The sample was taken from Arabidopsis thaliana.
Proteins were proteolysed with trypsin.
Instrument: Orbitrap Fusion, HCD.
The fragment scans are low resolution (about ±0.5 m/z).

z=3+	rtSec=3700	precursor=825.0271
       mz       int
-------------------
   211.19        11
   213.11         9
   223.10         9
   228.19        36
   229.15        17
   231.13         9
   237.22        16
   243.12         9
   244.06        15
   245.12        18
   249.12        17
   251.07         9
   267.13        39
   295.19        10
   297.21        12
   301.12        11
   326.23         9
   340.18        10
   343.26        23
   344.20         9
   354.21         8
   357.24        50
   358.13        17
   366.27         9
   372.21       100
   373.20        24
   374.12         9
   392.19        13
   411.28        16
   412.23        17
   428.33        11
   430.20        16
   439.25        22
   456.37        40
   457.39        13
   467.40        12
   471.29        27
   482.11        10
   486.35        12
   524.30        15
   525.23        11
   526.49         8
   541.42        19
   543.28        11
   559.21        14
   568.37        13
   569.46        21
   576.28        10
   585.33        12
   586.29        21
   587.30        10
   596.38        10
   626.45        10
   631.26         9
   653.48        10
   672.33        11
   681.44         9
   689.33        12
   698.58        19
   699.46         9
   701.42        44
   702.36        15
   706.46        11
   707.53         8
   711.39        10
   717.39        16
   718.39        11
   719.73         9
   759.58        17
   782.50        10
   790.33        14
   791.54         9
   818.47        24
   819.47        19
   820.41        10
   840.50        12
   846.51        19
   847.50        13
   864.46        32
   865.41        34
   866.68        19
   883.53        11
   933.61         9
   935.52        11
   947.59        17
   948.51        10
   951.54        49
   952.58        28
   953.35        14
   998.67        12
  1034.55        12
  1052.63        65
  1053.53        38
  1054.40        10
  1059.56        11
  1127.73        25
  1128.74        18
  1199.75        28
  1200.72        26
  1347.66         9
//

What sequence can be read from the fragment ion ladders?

Neutral mass 2472.059 Da (precursor m/z 825.0271, 3+).

The y ions, taken from the C-terminus, build up from water plus a proton (19.018):
y(n) 372.21: +353.19 = a gap (residues unknown)
y(n) 471.29: +99.08 = V
y(n) 586.29: +115.00 = D
y(n) 701.42: +115.13 = D
y(n) 864.46: +163.04 = Y
y(n) 951.54: +87.08 = S
y(n) 1052.63: +101.09 = T
y(n) 1199.75: +147.12 = F
Whole peptide (MH+) minus the last y ion: 1273.32 = a gap (residues unknown)

b ladder as read from the N-terminus, with a proton (1.007) as the base:
b2 228.19: +227.18 = a gap consistent with A + R, or K/Q + V, or L/I + N
b3 357.24: +129.05 = E
b4 456.37: +99.13 = V
b5 569.46: +113.09 = L/I
b6 698.58: +129.12 = E
b8 883.53: +184.95 = a gap consistent with A + N, or G + K/Q
b9 998.67: +115.14 = D
b10 1127.73: +129.06 = E

Between the cleavages of b 1127.73 and y 1199.75, by the precursor mass: 146.59 = F

The steps fix <227.18>EVLE<184.95>DEFFTSYDDV<353.19>, where a mass stands for residues that they leave open. L stands for leucine or isoleucine, which have the same mass.

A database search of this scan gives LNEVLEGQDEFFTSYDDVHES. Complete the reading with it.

227.18 = LN (calculated 227.127)
184.95 = GQ (calculated 185.080)
353.19 = HES (calculated 353.134)
The peptide's calculated mass is 2472.060 Da.

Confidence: very strong
Explained peaks:
- 372.21: y3
- 471.29: y4
- 586.29: y5
- 701.42: y6
- 864.46: y7
- 951.54: y8
- 1052.63: y9
- 1199.75: y10
- 228.19: b2
- 357.24: b3
- 456.37: b4
- 569.46: b5
- 698.58: b6
- 883.53: b8
- 998.67: b9
- 1127.73: b10
- 711.39: b12++
- 354.21: y3-H2O
- 568.37: y5-H2O
- 1034.55: y9-H2O
- 211.19: b2-NH3
- 681.44: b6-NH3
- 865.41: b8-H2O
- 358.13: b3 iso1
- 373.20: y3 iso1
- 457.39: b4 iso1
- 587.30: y5 iso1
- 699.46: b6 iso1
- 702.36: y6 iso1
- 952.58: y8 iso1
- 1053.53: y9 iso1
- 1128.74: b10 iso1
- 1200.72: y10 iso1